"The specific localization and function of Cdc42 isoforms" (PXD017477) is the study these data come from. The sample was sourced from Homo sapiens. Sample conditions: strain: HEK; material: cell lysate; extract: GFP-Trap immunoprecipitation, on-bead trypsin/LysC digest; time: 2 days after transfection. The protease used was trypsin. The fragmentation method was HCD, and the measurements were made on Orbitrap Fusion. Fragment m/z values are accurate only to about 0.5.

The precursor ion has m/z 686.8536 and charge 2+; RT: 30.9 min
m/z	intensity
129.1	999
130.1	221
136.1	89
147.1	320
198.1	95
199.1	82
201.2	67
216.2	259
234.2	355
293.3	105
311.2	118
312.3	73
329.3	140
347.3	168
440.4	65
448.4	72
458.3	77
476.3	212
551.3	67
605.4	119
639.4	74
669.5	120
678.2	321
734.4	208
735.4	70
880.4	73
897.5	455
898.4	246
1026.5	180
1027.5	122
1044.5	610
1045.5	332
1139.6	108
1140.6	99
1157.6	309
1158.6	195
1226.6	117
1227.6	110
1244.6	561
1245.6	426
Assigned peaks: 147.1 -> y1; 234.2 -> y2; 347.3 -> y3; 605.4 -> y5; 734.4 -> y6; 897.5 -> y7; 1044.5 -> y8; 1157.6 -> y9; 1244.6 -> y10; 216.2 -> b2; 329.3 -> b3; 639.4 -> b5; 1026.5 -> b8; 1139.6 -> b9; 1226.6 -> b10; 129.1 -> y1-H2O; 198.1 -> b2-H2O; 311.2 -> b3-H2O; 448.4 -> a4; 476.3 -> y4 or b4; 678.2 -> prec-H2O²⁺; 136.1 -> Y immonium; 735.4 -> y6 iso1; 898.4 -> y7 iso1; 1045.5 -> y8 iso1; 1158.6 -> y9 iso1; 1245.6 -> y10 iso1
Assignment: KSIFYEEELSK, 99%
Mods: none
Precursor mass error: +0.3 ppm
Cleavages seen: 9 of 10
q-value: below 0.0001